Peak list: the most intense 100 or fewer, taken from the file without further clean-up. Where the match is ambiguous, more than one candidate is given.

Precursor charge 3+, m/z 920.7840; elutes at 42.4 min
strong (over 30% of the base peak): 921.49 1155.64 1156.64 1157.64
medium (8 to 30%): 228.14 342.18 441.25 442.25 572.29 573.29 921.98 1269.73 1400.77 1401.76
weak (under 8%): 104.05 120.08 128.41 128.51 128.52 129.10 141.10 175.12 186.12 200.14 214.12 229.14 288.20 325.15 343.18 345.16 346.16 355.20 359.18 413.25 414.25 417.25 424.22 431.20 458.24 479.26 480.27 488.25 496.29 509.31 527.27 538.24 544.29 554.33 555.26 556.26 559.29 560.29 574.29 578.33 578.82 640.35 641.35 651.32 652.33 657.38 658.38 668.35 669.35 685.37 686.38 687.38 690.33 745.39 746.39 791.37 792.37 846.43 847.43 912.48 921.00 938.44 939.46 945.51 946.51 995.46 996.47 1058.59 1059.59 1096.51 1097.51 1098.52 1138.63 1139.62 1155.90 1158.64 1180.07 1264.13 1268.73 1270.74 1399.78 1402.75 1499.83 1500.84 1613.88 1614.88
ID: FSPAFDTSLDKVDAAVTGFTMAPESR
Chance of being right: 0.90
Modifications: none
Molecular formula: C122H186N30O41S
Theoretical neutral mass: 2759.3112 Da
Protein: DUF748 domain-containing protein (DVU_0961, Q72DG8)
Location: 984-1009
Species: Nitratidesulfovibrio vulgaris
Measured neutral mass: 2759.330 Da
Order taken from the database: F1-V16, P23-S25
Peak labels: 104.05 -> Imm-M, 120.08 -> Imm-F, 175.12 -> y1+, 488.25 -> y4+, 559.29 -> y5+, 560.29 -> y5+ iso1, 690.33 -> y6+, 791.37 -> y7+, 938.44 -> y8+, 995.46 -> y9+, 1096.51 -> y10+, 1097.51 -> y10+ iso1, 1098.52 -> y10+ iso2
Another precursor seems to contribute: NINVMIPLVTNVDEIR, 2+, precursor 920.51. Ions: 228.14 -> b2+, 288.20 -> y2+, 342.18 -> b3+, 417.25 -> y3+, 441.25 -> b4+, 572.29 -> b5+, 685.37 -> b6+, 745.39 -> y6+, 846.43 -> y7+, 945.51 -> y8+, 1058.59 -> y9+, 1155.64 -> y10+, 1268.73 -> y11+, 1399.78 -> y12+

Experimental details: The study covers Nitratidesulfovibrio vulgaris str. Hildenborough and Methanococcus maripaludis S2. The sample: material: whole cells; medium: CCMA medium, anaerobic, 37 °C; time: stationary phase. Protein cleavage by trypsin. Data were collected with HCD fragmentation on Orbitrap Exploris 480.